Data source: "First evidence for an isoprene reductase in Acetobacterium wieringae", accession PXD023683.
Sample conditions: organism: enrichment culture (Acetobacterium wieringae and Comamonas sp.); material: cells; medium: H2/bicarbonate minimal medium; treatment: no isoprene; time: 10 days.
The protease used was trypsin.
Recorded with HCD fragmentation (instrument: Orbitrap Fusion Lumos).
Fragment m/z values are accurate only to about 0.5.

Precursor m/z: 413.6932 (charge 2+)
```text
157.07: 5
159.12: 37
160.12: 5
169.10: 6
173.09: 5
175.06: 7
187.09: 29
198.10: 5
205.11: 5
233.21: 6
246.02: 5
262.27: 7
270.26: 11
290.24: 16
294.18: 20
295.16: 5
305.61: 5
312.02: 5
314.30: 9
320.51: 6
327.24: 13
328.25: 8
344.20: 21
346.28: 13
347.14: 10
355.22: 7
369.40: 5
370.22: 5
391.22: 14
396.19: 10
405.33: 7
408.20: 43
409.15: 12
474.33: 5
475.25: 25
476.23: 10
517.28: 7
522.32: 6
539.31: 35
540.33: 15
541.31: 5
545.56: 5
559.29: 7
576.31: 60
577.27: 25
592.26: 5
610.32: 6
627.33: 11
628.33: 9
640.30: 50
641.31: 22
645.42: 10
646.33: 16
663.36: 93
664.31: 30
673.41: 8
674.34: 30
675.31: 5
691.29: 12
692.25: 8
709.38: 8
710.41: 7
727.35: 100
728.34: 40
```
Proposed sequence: VSTMNM[+15.9949]K (0.98)
PTMs: oxidation on M6; Elemental formula: C32H59N9O12S2; Mass error: -0.7 ppm; Neutral mass: 825.372 Da
Fragment annotation:
```text
157.07: 5 "none"
159.12: 37 "a2"
160.12: 5 "none"
169.10: 6 "b2-H2O"
173.09: 5 "none"
175.06: 7 "none"
187.09: 29 "b2"
198.10: 5 "none"
205.11: 5 "none"
233.21: 6 "none"
246.02: 5 "none"
262.27: 7 "none"
270.26: 11 "b3-H2O or y4 2+"
290.24: 16 "none"
294.18: 20 "y2"
295.16: 5 "none"
305.61: 5 "none"
312.02: 5 "none"
314.30: 9 "none"
320.51: 6 "none"
327.24: 13 "none"
328.25: 8 "none"
344.20: 21 "none"
346.28: 13 "none"
347.14: 10 "none"
355.22: 7 "none"
369.40: 5 "none"
370.22: 5 "none"
391.22: 14 "y3-NH3 or a4"
396.19: 10 "none"
405.33: 7 "none"
408.20: 43 "y3"
409.15: 12 "y3 13C"
474.33: 5 "none"
475.25: 25 "none"
476.23: 10 "none"
517.28: 7 "none"
522.32: 6 "y4-NH3"
539.31: 35 "y4"
540.33: 15 "y4 13C"
541.31: 5 "none"
545.56: 5 "none"
559.29: 7 "none"
576.31: 60 "none"
577.27: 25 "none"
592.26: 5 "none"
610.32: 6 "none"
627.33: 11 "none"
628.33: 9 "none"
640.30: 50 "y5"
641.31: 22 "y5 13C"
645.42: 10 "none"
646.33: 16 "none"
663.36: 93 "none"
664.31: 30 "none"
673.41: 8 "none"
674.34: 30 "none"
675.31: 5 "none"
691.29: 12 "none"
692.25: 8 "none"
709.38: 8 "y6-H2O"
710.41: 7 "none"
727.35: 100 "y6"
728.34: 40 "y6 13C"
```